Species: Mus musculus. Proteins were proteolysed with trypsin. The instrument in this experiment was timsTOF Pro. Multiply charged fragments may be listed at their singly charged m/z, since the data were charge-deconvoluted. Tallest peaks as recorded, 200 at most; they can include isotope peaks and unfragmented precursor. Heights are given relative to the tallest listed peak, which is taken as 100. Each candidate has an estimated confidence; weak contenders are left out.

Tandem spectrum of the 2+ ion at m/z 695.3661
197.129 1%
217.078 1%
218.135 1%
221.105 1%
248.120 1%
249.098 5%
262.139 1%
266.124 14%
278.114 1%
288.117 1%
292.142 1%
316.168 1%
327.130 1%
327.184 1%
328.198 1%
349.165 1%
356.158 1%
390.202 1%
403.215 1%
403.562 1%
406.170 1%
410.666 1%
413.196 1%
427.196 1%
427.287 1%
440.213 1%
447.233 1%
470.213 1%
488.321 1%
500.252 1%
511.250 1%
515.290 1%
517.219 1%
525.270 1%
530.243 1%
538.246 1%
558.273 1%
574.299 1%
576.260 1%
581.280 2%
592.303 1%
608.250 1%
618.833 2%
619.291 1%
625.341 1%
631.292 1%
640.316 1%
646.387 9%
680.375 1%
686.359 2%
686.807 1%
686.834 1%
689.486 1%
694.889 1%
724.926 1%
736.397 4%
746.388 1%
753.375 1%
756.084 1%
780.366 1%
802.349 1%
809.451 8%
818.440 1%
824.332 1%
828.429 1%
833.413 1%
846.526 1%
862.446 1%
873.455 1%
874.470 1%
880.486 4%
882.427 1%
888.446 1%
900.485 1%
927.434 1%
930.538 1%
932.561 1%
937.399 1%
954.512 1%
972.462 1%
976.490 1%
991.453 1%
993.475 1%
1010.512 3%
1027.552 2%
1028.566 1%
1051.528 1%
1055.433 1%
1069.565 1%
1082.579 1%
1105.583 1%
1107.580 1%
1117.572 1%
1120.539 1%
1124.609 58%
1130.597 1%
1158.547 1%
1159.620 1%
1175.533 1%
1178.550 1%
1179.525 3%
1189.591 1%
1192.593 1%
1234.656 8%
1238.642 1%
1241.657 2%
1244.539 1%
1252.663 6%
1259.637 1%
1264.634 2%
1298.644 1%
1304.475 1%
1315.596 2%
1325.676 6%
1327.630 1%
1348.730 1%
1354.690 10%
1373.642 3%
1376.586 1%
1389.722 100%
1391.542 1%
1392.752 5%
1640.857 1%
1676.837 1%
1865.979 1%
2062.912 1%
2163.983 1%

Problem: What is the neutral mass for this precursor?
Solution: The value is 1388.718 Da, the product of (m/z − 1.00728) and 2.

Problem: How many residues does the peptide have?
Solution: It contains 12 residues.

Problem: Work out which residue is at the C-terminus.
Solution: Arginine, i.e. R.

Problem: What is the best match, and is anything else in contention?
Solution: HQPFAYGTLTVR
Confidence: confident, 99%

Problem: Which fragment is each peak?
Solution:
  249.098 b2-NH3
  266.124 b2
  488.321 y4
  581.280 b5
  646.387 y6
  686.359 p-H2O 2+
  809.451 y7
  880.486 y8
  1027.552 y9
  1107.580 y10-NH3
  1124.609 y10
  1234.656 y11-H2O
  1252.663 y11
  1389.722 p